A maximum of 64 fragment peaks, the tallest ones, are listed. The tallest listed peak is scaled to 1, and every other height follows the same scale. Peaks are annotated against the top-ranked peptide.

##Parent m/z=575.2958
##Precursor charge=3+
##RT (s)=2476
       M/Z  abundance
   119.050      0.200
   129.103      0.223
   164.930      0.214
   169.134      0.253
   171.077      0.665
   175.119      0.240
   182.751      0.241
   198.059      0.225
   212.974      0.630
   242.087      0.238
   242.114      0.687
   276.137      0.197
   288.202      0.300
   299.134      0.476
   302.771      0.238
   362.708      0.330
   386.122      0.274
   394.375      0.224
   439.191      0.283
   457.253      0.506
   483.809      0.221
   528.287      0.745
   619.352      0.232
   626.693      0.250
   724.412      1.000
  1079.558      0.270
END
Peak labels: y1+ at 175.119, y5+ at 457.253, y6+ at 528.287, y8+ at 724.412, y8++ at 362.708, b2+ at 171.077, b3+ at 242.114, b4+ at 299.134, y13-H2O+ at 1079.558, b6-H2O+ at 439.191
Proposed sequence: [Acetyl]-AGAGSAAVSGAGTPVAGPAGR - probable, 90%
Formula: C71H118N24O26 | Bonds covered: 7 of 20 | Protein match: Biogenesis of lysosome-related organelles complex 1 subunit 7 (SNAPIN, F6PVQ3) | Residues: 2-22 | Observed mass: 1722.866 Da | Stretches of unproven order: A1-G2, S5-T13, P14-V15, G17-G20

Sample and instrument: Sample: Bos taurus. Sample conditions: strain: German Holstein; material: kidney cortex and medulla; medium: total mixed ration, 15% crude protein. Proteins were digested with trypsin. Acquisition instrument: Q Exactive HF.